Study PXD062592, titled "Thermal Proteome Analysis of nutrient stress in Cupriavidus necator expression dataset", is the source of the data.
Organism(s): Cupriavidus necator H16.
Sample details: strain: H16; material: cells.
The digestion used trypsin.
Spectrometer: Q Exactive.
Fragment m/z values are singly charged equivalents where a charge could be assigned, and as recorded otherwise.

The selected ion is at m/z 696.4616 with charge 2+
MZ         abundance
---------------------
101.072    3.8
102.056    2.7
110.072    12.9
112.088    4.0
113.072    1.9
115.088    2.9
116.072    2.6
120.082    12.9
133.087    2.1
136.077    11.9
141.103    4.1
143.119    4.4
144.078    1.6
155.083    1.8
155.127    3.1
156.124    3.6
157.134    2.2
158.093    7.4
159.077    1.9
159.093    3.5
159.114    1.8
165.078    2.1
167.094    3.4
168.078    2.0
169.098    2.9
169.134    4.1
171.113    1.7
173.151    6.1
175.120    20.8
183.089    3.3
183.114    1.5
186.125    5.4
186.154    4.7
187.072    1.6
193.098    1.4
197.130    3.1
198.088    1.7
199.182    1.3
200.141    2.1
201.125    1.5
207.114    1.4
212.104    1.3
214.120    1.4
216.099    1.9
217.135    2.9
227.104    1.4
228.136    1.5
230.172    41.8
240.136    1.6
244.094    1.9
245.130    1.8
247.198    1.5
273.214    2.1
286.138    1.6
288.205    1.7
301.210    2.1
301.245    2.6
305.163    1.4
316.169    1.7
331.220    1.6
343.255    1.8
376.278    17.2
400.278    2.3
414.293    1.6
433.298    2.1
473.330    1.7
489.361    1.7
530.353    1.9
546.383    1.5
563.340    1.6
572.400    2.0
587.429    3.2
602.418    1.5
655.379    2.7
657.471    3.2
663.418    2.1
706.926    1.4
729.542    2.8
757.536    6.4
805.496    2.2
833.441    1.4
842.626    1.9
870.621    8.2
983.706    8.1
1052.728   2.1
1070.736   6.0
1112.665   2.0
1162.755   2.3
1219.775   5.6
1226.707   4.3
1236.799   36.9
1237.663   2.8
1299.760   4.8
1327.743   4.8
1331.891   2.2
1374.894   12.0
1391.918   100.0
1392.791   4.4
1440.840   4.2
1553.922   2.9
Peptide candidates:
1) (+229.16)-K(+229.16)AVLLSFR, 98%
Modifications: a TMT 6/10/11-plex tag on the N-terminus and a TMT 6/10/11-plex tag on K1
Formula: C60[13C]8H116N14[15N]2O14
Monoisotopic mass: 1390.9066 Da
Mass error: +1.5 ppm
Intensity explained: 44%
Cleavages seen: 6 of 7
From protein: 2,3,4,5-tetrahydropyridine-2,6-dicarboxylate N-succinyltransferase (dapD, Q0KA05)
Protein positions: 62-69
Peak assignments: 1391.918 -> prec, 230.172 -> whole tag, 175.120 -> y1, 120.082 -> F immonium, 870.621 -> b4, 983.706 -> b5, 158.093 -> y1-NH3, 757.536 -> b3, 1070.736 -> b6, 112.088 -> R-NH3 immonium, 587.429 -> b1, 729.542 -> a3, 805.496 -> y7, 1052.728 -> b6-H2O, 842.626 -> a4, 305.163 -> y2-NH3